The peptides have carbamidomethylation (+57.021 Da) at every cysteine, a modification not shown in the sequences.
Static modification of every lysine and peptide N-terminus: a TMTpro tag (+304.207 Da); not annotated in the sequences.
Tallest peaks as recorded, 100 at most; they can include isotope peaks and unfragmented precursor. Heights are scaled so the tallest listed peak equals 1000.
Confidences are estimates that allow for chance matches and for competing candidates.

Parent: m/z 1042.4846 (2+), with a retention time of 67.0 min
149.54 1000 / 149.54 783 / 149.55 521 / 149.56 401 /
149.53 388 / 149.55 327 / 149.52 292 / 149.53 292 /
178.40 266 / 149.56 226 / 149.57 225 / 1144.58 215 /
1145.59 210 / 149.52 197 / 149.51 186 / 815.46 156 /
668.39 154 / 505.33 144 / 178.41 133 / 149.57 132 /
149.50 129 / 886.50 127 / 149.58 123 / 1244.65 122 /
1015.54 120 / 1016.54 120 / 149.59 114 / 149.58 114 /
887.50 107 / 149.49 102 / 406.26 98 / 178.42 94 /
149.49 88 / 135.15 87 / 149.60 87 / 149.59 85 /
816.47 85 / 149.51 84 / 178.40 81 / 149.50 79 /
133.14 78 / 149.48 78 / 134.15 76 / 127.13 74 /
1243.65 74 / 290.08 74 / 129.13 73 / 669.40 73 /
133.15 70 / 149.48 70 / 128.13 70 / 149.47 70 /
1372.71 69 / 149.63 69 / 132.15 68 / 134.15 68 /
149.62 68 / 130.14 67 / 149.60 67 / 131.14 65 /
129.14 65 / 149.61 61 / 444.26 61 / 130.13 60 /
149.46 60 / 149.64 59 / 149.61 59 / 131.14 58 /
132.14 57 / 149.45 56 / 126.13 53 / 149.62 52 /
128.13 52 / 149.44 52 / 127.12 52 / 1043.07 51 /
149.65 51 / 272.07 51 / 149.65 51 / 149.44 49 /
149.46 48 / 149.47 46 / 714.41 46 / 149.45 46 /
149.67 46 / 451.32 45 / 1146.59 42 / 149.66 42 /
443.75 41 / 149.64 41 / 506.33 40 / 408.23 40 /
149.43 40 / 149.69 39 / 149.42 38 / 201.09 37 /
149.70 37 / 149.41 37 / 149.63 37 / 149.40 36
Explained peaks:
126.13: reporter
127.12: reporter
127.13: reporter
128.13: reporter
128.13: reporter
129.13: reporter
129.14: reporter
130.13: reporter
130.14: reporter
131.14: reporter
131.14: reporter
132.14: reporter
132.15: reporter
133.14: reporter
133.15: reporter
134.15: reporter
134.15: reporter
135.15: reporter
406.26: b1+
505.33: b2+
506.33: b2+ iso1
668.39: b3+
669.40: b3+ iso1
815.46: b4+
816.47: b4+ iso1
886.50: b5+
887.50: b5+ iso1
1015.54: b6+
1016.54: b6+ iso1
1144.58: b7+
1145.59: b7+ iso1
1146.59: b7+ iso2
1243.65: b8+
Ranking: {"TVYFAEEVQCEGNSF": "90%"}
PTMs: only the fixed ones
Formula: C86[13C]7H135N19[15N]2O31S
Monoisotopic mass: 2082.9529 Da
Matched intensity: 25%
Protein match: Cysteine and glycine-rich protein 1 (CSRP1, P21291)
Taxon: Homo sapiens

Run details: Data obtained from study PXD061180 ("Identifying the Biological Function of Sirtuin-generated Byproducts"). Origin (species): Homo sapiens. Recorded for this sample: strain: HCT116; material: cell lysate; extract: soluble fraction after 48-58 °C heat gradient; multiplexed treatments: water control, O-acetyl-ADP-ribose, ADP-ribose, nicotinamide, NAD, AMP (1 mM each). Digestion: trypsin. Instrument: Orbitrap Fusion Lumos, HCD.